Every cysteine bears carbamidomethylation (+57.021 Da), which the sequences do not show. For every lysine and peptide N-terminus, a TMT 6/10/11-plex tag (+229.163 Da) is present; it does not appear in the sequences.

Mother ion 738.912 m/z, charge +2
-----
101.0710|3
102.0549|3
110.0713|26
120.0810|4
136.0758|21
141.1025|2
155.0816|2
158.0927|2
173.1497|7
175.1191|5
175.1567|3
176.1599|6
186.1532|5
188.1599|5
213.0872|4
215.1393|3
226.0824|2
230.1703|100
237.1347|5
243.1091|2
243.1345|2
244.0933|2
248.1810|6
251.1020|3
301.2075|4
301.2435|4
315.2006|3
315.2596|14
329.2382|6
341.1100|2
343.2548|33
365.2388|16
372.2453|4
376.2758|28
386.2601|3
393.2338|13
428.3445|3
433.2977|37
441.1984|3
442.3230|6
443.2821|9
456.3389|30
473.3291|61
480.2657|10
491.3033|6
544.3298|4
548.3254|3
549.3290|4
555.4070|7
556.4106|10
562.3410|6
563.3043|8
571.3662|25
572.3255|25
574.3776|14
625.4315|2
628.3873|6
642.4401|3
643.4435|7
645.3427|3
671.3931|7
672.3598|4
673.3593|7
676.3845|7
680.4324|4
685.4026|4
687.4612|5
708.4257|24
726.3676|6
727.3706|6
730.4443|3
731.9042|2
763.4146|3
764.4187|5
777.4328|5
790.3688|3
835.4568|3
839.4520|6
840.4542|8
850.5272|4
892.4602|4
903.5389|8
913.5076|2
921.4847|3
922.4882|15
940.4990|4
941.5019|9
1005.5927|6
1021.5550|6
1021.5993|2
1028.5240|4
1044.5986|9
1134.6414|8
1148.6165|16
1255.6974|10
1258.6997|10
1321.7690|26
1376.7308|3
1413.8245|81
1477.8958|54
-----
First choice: YSM(ox)YLTPK, probability 99%
Modifications: oxidation on M3 | Molecular formula: C63[13C]8H111N11[15N]2O18S | Share of listed intensity explained: 29% | Bond coverage: 7 of 7 | Protein: Tripartite motif-containing protein 29 (TRIM29, Q14134) | Organism: Homo sapiens
Peak labels: 230.1703 tag ion, 473.3291 y2, 376.2758 y1, 136.0758 Imm-Y, 365.2388 a1, 574.3776 y3, 393.2338 b1, 480.2657 b2, 563.3043 b3-64, 726.3676 b4-64, 839.4520 b5-64, 687.4612 y4, 940.4990 b6-64, 850.5272 y5, 790.3688 b4

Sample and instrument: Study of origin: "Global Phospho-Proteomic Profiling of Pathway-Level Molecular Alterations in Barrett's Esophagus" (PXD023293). Organism(s): Homo sapiens. Sample details: material: esophageal biopsy; multiplexed: Barrett's esophagus, paired adjacent normal and non-Barrett's control biopsies. Digested with trypsin. Instrument used: Q Exactive HF-X. Processing: isotope clusters collapsed and converted to charge 1; other peaks left as measured.